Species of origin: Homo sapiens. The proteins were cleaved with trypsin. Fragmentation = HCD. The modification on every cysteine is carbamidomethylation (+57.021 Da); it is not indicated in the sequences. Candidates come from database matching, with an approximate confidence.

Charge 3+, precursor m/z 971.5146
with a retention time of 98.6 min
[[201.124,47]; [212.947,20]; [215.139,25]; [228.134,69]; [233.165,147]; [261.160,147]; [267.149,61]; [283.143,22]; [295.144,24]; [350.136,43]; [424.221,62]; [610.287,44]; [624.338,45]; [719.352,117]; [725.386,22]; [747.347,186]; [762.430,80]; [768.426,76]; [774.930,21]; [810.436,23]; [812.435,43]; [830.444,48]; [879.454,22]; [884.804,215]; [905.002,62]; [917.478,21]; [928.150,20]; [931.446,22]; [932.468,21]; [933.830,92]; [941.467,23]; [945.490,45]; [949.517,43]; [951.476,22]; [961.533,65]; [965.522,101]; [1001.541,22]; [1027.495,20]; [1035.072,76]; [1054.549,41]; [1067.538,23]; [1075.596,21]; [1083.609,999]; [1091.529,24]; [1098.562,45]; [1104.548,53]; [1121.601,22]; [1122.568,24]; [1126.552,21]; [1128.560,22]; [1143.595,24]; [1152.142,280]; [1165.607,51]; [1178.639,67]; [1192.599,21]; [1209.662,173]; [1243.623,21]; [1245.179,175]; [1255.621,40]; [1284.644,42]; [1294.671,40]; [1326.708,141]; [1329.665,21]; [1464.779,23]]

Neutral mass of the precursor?
The expression (m/z − 1.00728) × 3 evaluates to 2911.522 Da.

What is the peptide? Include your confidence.
1. LFYADHPFIFLVRDTQSGSLLFIGR	0.99

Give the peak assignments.
1178.639 = y11, 725.386 = y13^2, 774.930 = y14^2, 905.002 = y16^2, 961.533 = y17^2, 1035.072 = y18^2, 1083.609 = y19^2, 1152.142 = y20^2, 1209.662 = y21^2, 1245.179 = y22^2, 830.444 = y22^3, 1326.708 = y23^2, 884.804 = y23^3, 933.830 = y24^3, 261.160 = b2, 424.221 = b3, 610.287 = b5, 747.347 = b6, 1104.548 = b9, 810.436 = b13^2, 1054.549 = b18^2, 1284.644 = b22^2, 233.165 = a2, 719.352 = a6, 965.522 = parent-H2O^3, 201.124 = int SL, 350.136 = int YAD